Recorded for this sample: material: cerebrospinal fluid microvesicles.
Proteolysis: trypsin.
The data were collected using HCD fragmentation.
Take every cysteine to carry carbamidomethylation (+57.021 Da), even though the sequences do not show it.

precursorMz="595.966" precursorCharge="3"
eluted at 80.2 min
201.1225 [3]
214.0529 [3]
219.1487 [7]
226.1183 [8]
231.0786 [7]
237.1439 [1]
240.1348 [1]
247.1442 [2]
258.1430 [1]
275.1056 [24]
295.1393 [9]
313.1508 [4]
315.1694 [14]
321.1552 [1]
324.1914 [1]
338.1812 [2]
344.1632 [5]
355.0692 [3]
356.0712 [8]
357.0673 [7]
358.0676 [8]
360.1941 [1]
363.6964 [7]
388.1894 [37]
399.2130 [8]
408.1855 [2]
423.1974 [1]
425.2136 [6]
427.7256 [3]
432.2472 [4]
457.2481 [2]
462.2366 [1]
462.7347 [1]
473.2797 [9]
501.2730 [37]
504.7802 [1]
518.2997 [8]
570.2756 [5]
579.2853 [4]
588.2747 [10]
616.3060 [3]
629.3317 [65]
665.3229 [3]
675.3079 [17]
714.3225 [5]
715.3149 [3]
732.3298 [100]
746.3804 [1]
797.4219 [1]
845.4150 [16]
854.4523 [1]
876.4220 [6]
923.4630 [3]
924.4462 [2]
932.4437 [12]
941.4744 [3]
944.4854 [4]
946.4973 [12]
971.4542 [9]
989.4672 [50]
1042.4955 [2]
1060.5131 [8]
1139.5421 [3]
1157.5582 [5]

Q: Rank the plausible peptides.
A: {"[+42.0106]-TMLLQPAGSLGSYSYR": "99%"}

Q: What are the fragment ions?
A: 201.12 -> internal-SL; 226.12 -> internal-QP; 240.13 -> internal-GSL-H2O; 258.14 -> internal-GSL; 275.11 -> b2+; 313.15 -> internal-PAGS; 321.16 -> y2-NH3+; 338.18 -> y2+; 360.19 -> a3+; 388.19 -> b3+; 408.19 -> y3-NH3+; 425.21 -> y3+; 473.28 -> a4+; 501.27 -> b4+; 579.29 -> y11++; 588.27 -> y4+; 629.33 -> b5+; 675.31 -> y5+; 714.32 -> y6-H2O+; 732.33 -> y6+; 797.42 -> b7+; 845.42 -> y7+; 923.46 -> b9-H2O+; 924.45 -> b9-NH3+; 932.44 -> y8+; 941.47 -> b9+; 971.45 -> y9-H2O+; 989.47 -> y9+; 1042.50 -> y10-H2O+; 1060.51 -> y10+; 1139.54 -> y11-H2O+; 1157.56 -> y11+

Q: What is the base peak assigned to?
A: m/z 732.3298 = y6+; the last 6 residues (GSYSYR), charge 1+.

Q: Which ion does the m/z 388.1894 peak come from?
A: mz=388.1894; ion=b3+; description=the first 3 residues (TML), charge 1+